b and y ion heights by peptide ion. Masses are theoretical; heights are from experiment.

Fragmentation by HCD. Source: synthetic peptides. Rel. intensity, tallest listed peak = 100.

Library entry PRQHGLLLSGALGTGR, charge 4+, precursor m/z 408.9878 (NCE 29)
167.098 [2] y3++
175.119 [7] y1
232.140 [8] y2
252.150 [4] y5++
288.654 [8] b5++
333.188 [12] y3
345.196 [31] b6++
390.210 [100] y4
401.738 [47] b7++
458.280 [21] b8++
501.796 [8] b9++
503.294 [20] y5
519.279 [3] b4
530.307 [51] b10++
565.825 [32] b11++
574.331 [2] y6
576.300 [2] b5
631.352 [2] y7
689.384 [9] b6
690.391 [3] y14++
802.468 [9] b7
915.552 [2] b8
1059.606 [3] b10

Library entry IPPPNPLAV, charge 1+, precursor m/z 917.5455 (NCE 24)
211.144 [5] b2
308.197 [3] b3
399.260 [4] y4
519.293 [18] b5
610.356 [3] y6
616.345 [2] b6
707.409 [100] y7
729.429 [14] b7
800.466 [18] b8
804.461 [50] y8

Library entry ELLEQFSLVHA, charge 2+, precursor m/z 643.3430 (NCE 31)
227.114 [65] y2
243.134 [100] b2
326.182 [22] y3
356.218 [12] b3
401.216 [4] y7++
439.266 [15] y4
465.738 [2] y8++
485.261 [5] b4
522.280 [4] y9++
526.298 [34] y5
613.319 [2] b5
673.367 [43] y6
801.425 [28] y7
930.468 [35] y8
1043.552 [21] y9

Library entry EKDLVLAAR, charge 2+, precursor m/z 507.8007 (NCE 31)
175.119 [9] y1
246.156 [6] y2
258.145 [4] b2
317.193 [22] y3
373.172 [11] b3
430.277 [66] y4
443.279 [14] y8++
486.256 [3] b4
529.346 [54] y5
585.324 [4] b5
642.430 [39] y6
757.457 [100] y7